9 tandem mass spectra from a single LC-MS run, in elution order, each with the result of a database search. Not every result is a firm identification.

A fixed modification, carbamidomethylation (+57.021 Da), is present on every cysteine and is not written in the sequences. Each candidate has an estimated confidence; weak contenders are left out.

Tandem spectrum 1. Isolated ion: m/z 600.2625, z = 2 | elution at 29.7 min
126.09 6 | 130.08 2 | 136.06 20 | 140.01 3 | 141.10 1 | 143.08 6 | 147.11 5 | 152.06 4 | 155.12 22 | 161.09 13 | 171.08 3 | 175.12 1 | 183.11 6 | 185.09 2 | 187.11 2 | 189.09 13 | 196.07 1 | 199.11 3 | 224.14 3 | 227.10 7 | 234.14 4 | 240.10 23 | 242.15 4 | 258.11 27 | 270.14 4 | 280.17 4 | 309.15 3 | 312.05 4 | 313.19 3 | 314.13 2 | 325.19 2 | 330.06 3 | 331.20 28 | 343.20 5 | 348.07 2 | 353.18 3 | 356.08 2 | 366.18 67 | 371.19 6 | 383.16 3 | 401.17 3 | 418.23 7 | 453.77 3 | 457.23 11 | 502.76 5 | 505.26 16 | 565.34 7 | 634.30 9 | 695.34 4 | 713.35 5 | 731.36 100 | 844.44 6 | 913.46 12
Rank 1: TSS(+79.97)LPESSPSK, very high
Chemical formula: C46H79N12O23P
Calculated mass: 1198.5119 Da
Error: -1.2 ppm
Explained intensity: 70%
Cleavages seen: 9 of 10
Fragment assignments:
731.36	y7
366.18	y7^2
331.20	y3
258.11	b3-98
505.26	y5
161.09	a2
189.09	b2
913.46	y9-98
457.23	y9-98^2
634.30	y6
418.23	y4
227.10	int PE
844.44	y8
371.19	b4-98
147.11	y1
713.35	y7-18
234.14	y2
313.19	y3-18
401.17	int PESS
199.11	int PE-28
171.08	b2-18
130.08	y1-17
356.08	b3
314.13	int PES
185.09	int SP

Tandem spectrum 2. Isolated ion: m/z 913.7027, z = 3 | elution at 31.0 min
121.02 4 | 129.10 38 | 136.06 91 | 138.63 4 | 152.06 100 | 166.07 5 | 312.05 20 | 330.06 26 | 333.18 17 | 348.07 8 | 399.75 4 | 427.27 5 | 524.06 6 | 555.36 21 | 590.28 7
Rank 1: KNLAKPGVTSTS(+79.97)DS(+79.97)EDEDDQEGEK, very low or KNLAKPGVTS(+79.97)TSDS(+79.97)EDEDDQEGEK, very low or KNLAKPGVTS(+79.97)TS(+79.97)DSEDEDDQEGEK, very low
Fragment assignments (first sequence):
129.10	y1-18
555.36	b5
333.18	y3
590.28	y5
427.27	b4

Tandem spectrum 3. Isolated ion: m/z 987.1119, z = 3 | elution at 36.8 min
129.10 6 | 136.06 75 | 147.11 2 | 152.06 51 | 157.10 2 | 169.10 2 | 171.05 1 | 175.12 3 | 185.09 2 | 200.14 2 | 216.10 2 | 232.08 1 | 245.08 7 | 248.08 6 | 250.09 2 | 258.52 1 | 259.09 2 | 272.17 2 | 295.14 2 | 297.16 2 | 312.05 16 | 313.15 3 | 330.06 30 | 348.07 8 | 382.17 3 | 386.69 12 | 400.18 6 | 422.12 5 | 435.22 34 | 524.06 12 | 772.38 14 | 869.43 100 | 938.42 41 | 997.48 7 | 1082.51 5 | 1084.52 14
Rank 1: AKDQPDGTSLSPAQS(+79.97)PSQSQPPAACTPR, very low or AKDQPDGTSLS(+79.97)PAQSPSQSQPPAACTPR, very low or AKDQPDGTS(+79.97)LSPAQSPSQSQPPAACTPR, very low or AKDQPDGTSLSPAQSPS(+79.97)QSQPPAACTPR, very low
Fragment assignments (first sequence):
869.43	y8
435.22	y8^2
772.38	y7
1084.52	y10
386.69	y7^2
997.48	y9
400.18	int PSQS
1082.51	b11-18
175.12	y1
313.15	int PSQ
295.14	int PSQ-18
157.10	int SP-28
272.17	y2
297.16	b3-18
185.09	int SP
169.10	int PA
216.10	int SQ
200.14	b2

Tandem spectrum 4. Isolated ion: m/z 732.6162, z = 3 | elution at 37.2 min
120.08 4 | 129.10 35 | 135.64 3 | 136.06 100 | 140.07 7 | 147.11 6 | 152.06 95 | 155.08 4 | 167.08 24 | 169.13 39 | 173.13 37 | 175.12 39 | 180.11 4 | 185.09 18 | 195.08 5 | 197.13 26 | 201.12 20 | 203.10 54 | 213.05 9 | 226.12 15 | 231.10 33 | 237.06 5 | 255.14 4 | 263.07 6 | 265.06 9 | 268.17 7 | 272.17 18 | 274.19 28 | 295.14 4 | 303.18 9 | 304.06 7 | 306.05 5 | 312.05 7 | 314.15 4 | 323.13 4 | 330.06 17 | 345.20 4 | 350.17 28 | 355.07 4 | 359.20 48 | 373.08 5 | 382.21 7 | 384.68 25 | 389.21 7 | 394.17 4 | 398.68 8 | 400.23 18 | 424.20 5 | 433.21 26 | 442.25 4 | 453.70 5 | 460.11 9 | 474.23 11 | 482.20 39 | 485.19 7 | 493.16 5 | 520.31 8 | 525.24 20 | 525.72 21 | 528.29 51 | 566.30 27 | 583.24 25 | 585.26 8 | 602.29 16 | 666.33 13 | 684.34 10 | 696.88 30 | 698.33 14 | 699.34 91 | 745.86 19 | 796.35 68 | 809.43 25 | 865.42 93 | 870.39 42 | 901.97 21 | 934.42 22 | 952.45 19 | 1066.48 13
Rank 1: TEM(+15.99)DKS(+79.97)PFNSPS(+79.97)PQDSPR, very high
Chemical formula: C84H132N24O39P2S
Calculated mass: 2194.8279 Da
Error: -0.5 ppm
Explained intensity: 37%
Cleavages seen: 10 of 17
Fragment assignments:
865.42	y8-98
699.34	y6
203.10	a2
359.20	y3
175.12	y1
482.20	y8^2
231.10	b2
350.17	y6^2
433.21	y8-98^2
384.68	y7-98^2
525.72	y9^2
952.45	y9-98
272.17	y2
602.29	y5
1066.48	y10-98
474.23	y4
585.26	y5-17
493.16	b4
120.08	imm(F)
255.14	y2-17
394.17	b7-98^2

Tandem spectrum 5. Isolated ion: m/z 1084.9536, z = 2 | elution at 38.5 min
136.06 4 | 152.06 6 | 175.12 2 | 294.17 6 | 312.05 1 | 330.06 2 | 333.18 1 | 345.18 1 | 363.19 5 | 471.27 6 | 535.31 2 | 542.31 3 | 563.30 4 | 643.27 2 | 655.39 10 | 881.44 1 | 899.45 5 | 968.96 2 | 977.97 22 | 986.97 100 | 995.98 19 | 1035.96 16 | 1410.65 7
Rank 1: RHS(+79.97)SLPTES(+79.97)DEDIAPAQR, low or RHS(+79.97)SLPT(+79.97)ESDEDIAPAQR, very low or RHS(+79.97)S(+79.97)LPTESDEDIAPAQR, very low or RHSS(+79.97)LPTES(+79.97)DEDIAPAQR, very low
Fragment assignments (first sequence):
1035.96	prec-98^2
655.39	y6
1410.65	y13-98
294.17	b2
471.27	y4
363.19	b3-98
899.45	y8
563.30	b5-98
542.31	y5
175.12	y1
643.27	b5-18
881.44	y8-18

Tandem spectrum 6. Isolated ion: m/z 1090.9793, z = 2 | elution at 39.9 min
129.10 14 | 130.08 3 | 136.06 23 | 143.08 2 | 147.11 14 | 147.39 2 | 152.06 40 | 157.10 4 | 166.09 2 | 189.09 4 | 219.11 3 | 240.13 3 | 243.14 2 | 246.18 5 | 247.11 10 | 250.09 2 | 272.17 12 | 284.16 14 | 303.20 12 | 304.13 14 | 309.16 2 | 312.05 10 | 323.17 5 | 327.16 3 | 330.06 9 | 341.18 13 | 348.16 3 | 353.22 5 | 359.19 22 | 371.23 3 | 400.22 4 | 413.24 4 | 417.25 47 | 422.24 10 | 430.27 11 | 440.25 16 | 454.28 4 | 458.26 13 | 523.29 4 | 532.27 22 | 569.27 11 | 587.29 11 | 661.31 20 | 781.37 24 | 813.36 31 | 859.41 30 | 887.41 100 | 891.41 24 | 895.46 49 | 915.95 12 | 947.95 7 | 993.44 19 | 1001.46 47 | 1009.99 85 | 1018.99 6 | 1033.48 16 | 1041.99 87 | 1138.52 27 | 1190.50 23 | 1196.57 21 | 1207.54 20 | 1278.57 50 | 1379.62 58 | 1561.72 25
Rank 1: STIGVM(+15.99)VTAS(+79.97)HNPEEDNGVK, very high
Chemical formula: C86H142N25O37PS
Calculated mass: 2179.9457 Da
Error: -0.7 ppm
Explained intensity: 63%
Cleavages seen: 12 of 19
Fragment assignments:
887.41	y8
1041.99	prec-98^2
1379.62	y13-98
1278.57	y12-98
1001.46	y9
417.25	y4
813.36	y15-98^2
1138.52	y10
891.41	y17-98^2
532.27	y5
359.19	b4
1196.57	b12-98
661.31	y6
1207.54	y11-98
440.25	b5-18
304.13	int GVM(+15.99)
284.16	b3-18
147.11	y1
129.10	y1-18
458.26	b5
341.18	b4-18
303.20	y3
430.27	a5
587.29	b6-18
247.11	int VM(+15.99)
947.95	y18-98^2
246.18	y2
189.09	b2
400.22	y4-17
157.10	int GV
130.08	y1-17
219.11	int VM(+15.99)-28
348.16	int M(+15.99)VT

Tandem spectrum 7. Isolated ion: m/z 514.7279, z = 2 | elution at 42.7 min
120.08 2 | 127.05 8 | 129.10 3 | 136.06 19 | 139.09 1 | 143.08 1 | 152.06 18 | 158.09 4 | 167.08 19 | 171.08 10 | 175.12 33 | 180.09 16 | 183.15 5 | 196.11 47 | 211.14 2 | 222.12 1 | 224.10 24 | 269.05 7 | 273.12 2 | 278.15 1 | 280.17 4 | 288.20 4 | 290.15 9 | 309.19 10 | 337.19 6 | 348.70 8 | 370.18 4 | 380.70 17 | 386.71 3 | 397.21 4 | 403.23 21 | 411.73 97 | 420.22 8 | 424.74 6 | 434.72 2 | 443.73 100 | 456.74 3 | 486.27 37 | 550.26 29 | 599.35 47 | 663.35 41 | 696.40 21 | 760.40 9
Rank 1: TS(+79.97)PLM(+15.99)LDR, moderate or T(+79.97)SPLM(+15.99)LDR, very low
Fragment assignments (first sequence):
599.35	y5-64
663.35	y5
486.27	y4-64
175.12	y1
550.26	y4
403.23	y3
696.40	y6-64
380.70	y6^2
171.08	b2-98
760.40	y6
290.15	y2
348.70	y6-64^2
269.05	b2
158.09	y1-17
273.12	y2-17

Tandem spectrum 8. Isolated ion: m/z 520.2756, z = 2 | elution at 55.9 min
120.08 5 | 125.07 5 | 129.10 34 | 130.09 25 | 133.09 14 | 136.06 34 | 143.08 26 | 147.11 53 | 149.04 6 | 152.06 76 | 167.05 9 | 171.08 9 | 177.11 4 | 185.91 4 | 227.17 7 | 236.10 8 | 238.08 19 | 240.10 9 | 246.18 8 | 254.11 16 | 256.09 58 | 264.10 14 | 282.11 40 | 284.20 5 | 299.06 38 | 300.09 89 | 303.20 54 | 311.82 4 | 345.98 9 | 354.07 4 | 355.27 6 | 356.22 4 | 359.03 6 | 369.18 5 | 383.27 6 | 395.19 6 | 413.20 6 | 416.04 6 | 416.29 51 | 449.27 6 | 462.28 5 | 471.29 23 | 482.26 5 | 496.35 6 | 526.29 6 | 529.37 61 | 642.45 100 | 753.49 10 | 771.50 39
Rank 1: S(+79.97)TELLLGVK, high or ST(+79.97)ELLLGVK, very low
Chemical formula: C43H79N10O17P
Calculated mass: 1038.5362 Da
Error: +0.4 ppm
Explained intensity: 48%
Cleavages seen: 7 of 8
Fragment assignments (first sequence):
642.45	y6
529.37	y5
303.20	y3
147.11	y1
416.29	y4
771.50	y7
129.10	y1-18
130.09	y1-17
471.29	prec-98^2
753.49	y7-18
171.08	b2-98
246.18	y2
227.17	int LL
383.27	int LLGV
526.29	b5-98
413.20	b4-98
284.20	int LLG
356.22	int ELL

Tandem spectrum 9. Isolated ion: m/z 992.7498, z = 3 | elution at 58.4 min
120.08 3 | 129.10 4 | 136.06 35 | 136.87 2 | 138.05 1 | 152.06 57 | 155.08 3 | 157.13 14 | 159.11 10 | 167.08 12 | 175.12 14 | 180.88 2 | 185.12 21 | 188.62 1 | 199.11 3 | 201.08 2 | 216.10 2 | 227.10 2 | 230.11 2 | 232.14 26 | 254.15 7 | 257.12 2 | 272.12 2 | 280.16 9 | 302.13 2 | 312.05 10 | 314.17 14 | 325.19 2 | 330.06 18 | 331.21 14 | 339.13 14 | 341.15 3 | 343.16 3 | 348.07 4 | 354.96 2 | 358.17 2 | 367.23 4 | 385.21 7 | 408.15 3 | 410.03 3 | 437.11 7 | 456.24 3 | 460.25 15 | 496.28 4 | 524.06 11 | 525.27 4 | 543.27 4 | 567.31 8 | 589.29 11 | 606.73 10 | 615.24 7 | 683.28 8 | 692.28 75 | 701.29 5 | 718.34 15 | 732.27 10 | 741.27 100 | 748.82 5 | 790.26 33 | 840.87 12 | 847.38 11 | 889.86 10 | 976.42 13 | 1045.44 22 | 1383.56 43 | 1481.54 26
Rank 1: ALEAASLSQQTPSLPGS(+79.97)DS(+79.97)EEEEEVGR, very high
Chemical formula: C115H188N32O56P2
Calculated mass: 2975.2322 Da
Error: -1.6 ppm
Explained intensity: 47%
Cleavages seen: 13 of 26
Fragment assignments:
741.27	y13-98^2
790.26	y13^2
1481.54	y13-98
232.14	y2
1045.44	y9-98
460.25	y4
718.34	y6
175.12	y1
157.13	a2
314.17	b3
331.21	y3
976.42	y8
847.38	y7
589.29	y5
889.86	y16-98^2
385.21	b4
437.11	int PGS(+79.97)D
525.27	b6-18
543.27	b6
155.08	int PG
199.11	int TP
456.24	b5
358.17	int QQT
216.10	int SQ
230.11	int QT
272.12	int EAA
257.12	int QQ
201.08	int EA

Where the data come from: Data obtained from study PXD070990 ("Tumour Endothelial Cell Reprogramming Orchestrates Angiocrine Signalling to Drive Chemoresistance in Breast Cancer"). Origin (species): Mus musculus. The study asks how doxorubicin-induced reprogramming of tumour endothelial cells alters angiocrine signalling and promotes chemoresistance in the MMTV-PyMT mouse breast cancer model. For phosphoproteomics, MMTV-PyMT tumour-derived cancer cells were primed with conditioned media from tumour endothelial cells treated with vehicle or doxorubicin, then treated with vehicle (PBS) or doxorubicin for 45 minutes or 2 days. The protease here was trypsin. MS used: Q Exactive.